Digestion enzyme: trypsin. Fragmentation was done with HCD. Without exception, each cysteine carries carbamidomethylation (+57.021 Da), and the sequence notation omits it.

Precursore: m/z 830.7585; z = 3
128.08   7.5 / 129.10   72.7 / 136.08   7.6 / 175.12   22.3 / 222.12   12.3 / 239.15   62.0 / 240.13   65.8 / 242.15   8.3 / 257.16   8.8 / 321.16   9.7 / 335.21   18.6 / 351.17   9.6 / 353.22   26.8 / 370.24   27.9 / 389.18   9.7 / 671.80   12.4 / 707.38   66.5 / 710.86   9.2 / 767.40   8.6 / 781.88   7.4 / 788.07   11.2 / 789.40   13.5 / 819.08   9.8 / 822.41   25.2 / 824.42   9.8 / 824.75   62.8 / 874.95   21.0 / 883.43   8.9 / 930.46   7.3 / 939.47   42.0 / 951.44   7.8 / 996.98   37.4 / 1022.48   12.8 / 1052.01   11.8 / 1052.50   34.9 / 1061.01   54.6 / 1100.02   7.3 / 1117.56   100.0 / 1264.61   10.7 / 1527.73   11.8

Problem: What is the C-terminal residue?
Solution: The residue is arginine (R).

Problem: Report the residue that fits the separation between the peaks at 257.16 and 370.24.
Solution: A gap of 113.08 fits leucine or isoleucine (L/I), residue mass 113.08.

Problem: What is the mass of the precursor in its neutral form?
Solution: The expression (m/z − 1.00728) × 3 evaluates to 2489.254 Da.

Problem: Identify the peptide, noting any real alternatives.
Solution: QKLQDETNLRLEAEN[+0.9840]NLAAYR (very high, 98%)

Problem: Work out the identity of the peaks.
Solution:
175.12	y1
707.38	y6
822.41	y7
951.44	y8
1022.48	y9
1264.61	y11
710.86	y12^2
767.40	y13^2
824.42	y14^2
874.95	y15^2
939.47	y16^2
996.98	y17^2
1061.01	y18^2
1117.56	y19^2
788.07	y20^3
257.16	b2
370.24	b3
321.16	y2-NH3
1052.01	y18-H2O^2
1052.50	y18-NH3^2
239.15	b2-H2O
240.13	b2-NH3
353.22	b3-NH3
883.43	b15-H2O^2
824.75	precursor-H2O^3
242.15	internal-LQ
136.08	imm. Y